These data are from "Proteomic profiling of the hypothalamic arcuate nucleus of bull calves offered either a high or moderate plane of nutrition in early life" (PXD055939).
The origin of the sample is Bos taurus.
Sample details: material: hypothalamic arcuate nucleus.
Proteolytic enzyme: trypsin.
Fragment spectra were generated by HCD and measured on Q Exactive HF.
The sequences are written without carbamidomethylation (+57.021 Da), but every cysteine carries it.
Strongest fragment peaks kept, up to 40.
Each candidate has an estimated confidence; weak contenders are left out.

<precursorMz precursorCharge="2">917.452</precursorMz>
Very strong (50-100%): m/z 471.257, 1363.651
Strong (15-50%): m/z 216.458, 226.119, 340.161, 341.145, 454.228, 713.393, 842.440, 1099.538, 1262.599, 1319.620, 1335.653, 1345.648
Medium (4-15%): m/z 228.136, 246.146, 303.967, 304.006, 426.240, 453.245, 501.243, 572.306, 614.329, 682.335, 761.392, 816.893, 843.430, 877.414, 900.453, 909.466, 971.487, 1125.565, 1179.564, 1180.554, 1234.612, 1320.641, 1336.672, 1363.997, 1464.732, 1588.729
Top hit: RTNEIVEEQYTPQNL
Reliability: 99%
Calculated monoisotopic mass: 1832.8905 Da
Intensity explained: 69%
Cleavages seen: 9 of 14
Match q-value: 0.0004
Species: Bos taurus
Measured neutral mass: 1832.889 Da
Order not fixed by the main ion series: R1-E4, P12-Q13, N14-L15
Peak assignments:
471.257: y4
1363.651: b11
226.119: internal-PQ
1262.599: b10
340.161: internal-PQN
454.228: y4-NH3
1099.538: b9
842.440: b7
1345.648: b11-H2O
1335.653: a11
713.393: b6
572.306: y5
614.329: b5
228.136: y2-H2O
971.487: b8
501.243: b4
1234.612: a10
453.245: y4-H2O
682.335: b11 2+
246.146: y2